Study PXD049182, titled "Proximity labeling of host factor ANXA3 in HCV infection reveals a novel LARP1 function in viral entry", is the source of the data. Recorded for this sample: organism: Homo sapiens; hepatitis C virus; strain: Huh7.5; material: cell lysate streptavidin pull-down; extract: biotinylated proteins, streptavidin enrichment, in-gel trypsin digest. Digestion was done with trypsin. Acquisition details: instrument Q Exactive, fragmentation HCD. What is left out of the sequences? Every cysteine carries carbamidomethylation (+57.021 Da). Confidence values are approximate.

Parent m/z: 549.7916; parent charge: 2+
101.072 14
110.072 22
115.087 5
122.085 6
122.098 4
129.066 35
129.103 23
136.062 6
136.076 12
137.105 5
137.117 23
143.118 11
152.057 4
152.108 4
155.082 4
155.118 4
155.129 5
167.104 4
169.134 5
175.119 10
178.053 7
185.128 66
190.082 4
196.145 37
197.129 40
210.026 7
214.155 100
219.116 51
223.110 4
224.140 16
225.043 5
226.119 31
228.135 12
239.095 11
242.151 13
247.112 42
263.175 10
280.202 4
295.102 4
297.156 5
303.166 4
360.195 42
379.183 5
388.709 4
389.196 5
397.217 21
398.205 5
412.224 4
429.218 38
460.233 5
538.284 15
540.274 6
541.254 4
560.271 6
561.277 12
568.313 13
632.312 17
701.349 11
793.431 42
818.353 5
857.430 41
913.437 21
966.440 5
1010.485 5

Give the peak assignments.
155.129 -> y1 +K(+8), 389.196 -> y3 +SM(ox), 460.233 -> y4 +A, 561.277 -> y5 +T, 632.312 -> y6 +A, 857.430 -> y8 +PQ, 429.218 -> y8 2+, 242.151 -> b2 +QI, 137.117 -> y1-H2O, 793.431 -> y8-CH4SO, 397.217 -> y8-CH4SO 2+, 224.140 -> b2-H2O, 101.072 -> a1, 214.155 -> a2, 297.156 -> int PQA, 398.205 -> int PQAT

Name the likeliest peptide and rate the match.
1) QIPQATASM(ox)K(+8), probability 99%

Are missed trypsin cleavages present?
No, none.